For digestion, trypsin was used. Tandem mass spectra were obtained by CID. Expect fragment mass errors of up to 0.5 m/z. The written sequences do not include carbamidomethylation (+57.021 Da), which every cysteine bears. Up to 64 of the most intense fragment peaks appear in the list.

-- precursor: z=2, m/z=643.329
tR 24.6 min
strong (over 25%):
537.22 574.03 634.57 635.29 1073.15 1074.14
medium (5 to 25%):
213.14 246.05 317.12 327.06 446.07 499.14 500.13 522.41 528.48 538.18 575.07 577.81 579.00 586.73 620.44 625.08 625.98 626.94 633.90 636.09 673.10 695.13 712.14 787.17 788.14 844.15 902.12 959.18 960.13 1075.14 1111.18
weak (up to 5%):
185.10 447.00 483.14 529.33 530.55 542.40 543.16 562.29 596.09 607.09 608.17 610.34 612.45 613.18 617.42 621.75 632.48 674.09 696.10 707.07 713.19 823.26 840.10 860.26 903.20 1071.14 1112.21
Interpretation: IVNGDNVQEAAR
Confidence: confident
Next best: none
Modifications: none
Chemical formula: C52H88N18O20
Theoretical neutral mass: 1284.6422 Da
Matched intensity: 68%
Bond coverage: 11 of 11
Precursor neutral mass: 1284.643 Da
Stretches of unproven order: none
Matched peaks: 246.05 (y2) | 317.12 (y3) | 446.07 (y4) | 574.03 (y5) | 673.10 (y6) | 787.17 (y7) | 902.12 (y8) | 959.18 (y9) | 1073.15 (y10) | 537.22 (y10^2+) | 586.73 (y11^2+) | 213.14 (b2) | 327.06 (b3) | 499.14 (b5) | 613.18 (b6) | 712.14 (b7) | 840.10 (b8) | 1111.18 (b11) | 596.09 (b6-17) | 695.13 (b7-17) | 823.26 (b8-17) | 185.10 (a2) | 634.57 (precursor-18^2+) | 635.29 (precursor-17^2+) | 447.00 (y4 M+1) | 575.07 (y5 M+1) | 674.09 (y6 M+1) | 713.19 (b7 M+1) | 788.14 (y7 M+1) | 903.20 (y8 M+1) | 960.13 (y9 M+1) | 1074.14 (y10 M+1) | 1112.21 (b11 M+1)